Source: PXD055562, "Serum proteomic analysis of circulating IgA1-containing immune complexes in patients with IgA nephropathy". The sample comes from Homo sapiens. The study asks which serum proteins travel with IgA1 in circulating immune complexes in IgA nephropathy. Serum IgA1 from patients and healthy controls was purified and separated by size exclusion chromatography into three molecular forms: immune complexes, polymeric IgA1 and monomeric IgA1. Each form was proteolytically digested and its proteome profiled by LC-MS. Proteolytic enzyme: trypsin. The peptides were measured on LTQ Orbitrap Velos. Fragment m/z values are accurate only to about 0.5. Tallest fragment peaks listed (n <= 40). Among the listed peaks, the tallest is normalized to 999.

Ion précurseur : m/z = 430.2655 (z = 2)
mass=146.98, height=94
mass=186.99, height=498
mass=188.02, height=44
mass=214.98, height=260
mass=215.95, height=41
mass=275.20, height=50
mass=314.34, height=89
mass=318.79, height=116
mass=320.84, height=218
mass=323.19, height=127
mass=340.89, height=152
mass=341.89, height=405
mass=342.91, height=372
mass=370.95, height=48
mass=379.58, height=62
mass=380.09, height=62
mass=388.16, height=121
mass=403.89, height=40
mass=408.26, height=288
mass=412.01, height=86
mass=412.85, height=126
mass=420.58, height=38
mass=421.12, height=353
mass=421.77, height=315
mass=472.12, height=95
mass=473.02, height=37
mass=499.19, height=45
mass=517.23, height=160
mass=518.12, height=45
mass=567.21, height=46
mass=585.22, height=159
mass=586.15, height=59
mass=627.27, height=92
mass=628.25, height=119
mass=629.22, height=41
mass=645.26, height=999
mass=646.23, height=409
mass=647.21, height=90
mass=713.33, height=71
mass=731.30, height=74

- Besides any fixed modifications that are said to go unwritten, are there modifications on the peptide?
  No, nothing to report.

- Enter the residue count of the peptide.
  7 amino acid residues.

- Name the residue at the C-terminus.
  Lysine [K].

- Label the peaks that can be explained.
  146.98 → y1
275.20 → y2
388.16 → y3
517.23 → y4
645.26 → y5
323.19 → y5++
379.58 → y6++
214.98 → b2
472.12 → b4
585.22 → b5
713.33 → b6
499.19 → y4-H2O
627.27 → y5-H2O
628.25 → y5-NH3
567.21 → b5-H2O
186.99 → a2
421.12 → precursor-H2O++
473.02 → b4 isotope
518.12 → y4 isotope
586.15 → b5 isotope
629.22 → y5-NH3 isotope
646.23 → y5 isotope

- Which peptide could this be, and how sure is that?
  TLQELKK [0.90]

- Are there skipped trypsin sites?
  1 (after K6).

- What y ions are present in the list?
  y1, y2, y3, y4, y5 and y6.